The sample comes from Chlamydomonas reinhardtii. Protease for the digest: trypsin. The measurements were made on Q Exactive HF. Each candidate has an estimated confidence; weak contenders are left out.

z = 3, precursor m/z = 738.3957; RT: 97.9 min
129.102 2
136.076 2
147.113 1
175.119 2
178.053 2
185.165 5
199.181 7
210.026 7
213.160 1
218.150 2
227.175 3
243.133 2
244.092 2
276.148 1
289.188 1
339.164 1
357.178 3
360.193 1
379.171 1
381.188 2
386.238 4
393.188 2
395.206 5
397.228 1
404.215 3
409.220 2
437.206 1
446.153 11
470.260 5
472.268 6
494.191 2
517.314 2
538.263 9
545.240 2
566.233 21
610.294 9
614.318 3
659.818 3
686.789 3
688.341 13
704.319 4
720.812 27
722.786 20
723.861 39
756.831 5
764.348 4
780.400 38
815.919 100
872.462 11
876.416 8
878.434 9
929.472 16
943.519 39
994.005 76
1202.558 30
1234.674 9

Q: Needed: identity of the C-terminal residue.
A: R = arginine.

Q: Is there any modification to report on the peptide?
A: No modifications to list.

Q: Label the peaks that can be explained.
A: 175.119 y1, 409.220 y3, 538.263 y4, 610.294 y10²⁺, 688.341 y12²⁺, 723.861 y13²⁺, 780.400 y14²⁺, 815.919 y15²⁺, 872.462 y16²⁺, 929.472 y17²⁺, 994.005 y18²⁺, 227.175 b2, 470.260 b4, 1202.558 y10-NH3, 199.181 a2, 243.133 internal IE, 244.092 internal EN, 339.164 internal IEN-H2O, 357.178 internal IEN

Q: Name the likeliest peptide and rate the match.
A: LIENIALAGVPGRQQDEFSR
Reliability: high, 99%

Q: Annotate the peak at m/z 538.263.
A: The peak at m/z 538.263 comes from y4, that is, the last 4 residues (EFSR), charge 1+.

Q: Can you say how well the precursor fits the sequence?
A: The deviation from the calculated m/z of 738.3940 is +2.4 ppm.